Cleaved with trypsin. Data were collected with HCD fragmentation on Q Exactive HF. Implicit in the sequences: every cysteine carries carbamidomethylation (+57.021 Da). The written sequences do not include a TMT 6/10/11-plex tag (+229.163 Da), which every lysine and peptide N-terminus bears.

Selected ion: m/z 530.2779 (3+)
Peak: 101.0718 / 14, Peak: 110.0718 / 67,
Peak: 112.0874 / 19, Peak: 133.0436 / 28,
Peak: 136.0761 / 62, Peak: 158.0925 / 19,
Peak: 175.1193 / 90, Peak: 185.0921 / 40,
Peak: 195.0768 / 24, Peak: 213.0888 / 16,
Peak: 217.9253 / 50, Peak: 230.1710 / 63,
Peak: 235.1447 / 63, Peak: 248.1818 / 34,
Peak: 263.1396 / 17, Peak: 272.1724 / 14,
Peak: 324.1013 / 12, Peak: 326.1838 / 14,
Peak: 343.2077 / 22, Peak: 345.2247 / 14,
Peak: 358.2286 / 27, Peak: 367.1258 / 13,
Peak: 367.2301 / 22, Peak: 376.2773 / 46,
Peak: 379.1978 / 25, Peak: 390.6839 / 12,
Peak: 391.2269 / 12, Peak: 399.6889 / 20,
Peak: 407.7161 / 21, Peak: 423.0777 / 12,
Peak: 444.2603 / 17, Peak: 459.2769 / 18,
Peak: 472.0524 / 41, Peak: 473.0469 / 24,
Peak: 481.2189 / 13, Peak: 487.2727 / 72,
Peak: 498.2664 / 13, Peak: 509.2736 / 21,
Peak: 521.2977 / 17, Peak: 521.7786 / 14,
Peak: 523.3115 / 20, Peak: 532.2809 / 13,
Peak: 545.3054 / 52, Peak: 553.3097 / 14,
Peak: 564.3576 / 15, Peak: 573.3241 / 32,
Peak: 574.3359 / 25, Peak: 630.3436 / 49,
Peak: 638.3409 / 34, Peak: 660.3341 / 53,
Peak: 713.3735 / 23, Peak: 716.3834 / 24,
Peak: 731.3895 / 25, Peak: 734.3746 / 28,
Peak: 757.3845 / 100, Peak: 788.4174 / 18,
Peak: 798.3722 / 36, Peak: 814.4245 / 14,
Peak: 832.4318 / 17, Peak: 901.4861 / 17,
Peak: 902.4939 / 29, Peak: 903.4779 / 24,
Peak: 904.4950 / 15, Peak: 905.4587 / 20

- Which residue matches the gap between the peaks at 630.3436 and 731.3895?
  Subtraction gives 101.0459, which matches the residue mass of threonine (T) (101.0477).

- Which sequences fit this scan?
  QSQGTTPDTTPAR
Match confidence: very high

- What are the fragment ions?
  101.0718: immonium Q; 112.0874: immonium R-NH3; 158.0925: y1-NH3; 175.1193: y1; 230.1710: cleaved tag; 326.1838: y3-NH3; 343.2077: y3; 358.2286: b1; 379.1978: y7^2+; 444.2603: y4; 545.3054: y5; 573.3241: b3; 630.3436: b4; 660.3341: y6; 713.3735: b5-H2O; 731.3895: b5; 757.3845: y7; 814.4245: b6-H2O; 832.4318: b6

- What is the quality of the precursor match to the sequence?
  A theoretical m/z of 530.2758 puts the error at +4.0 ppm.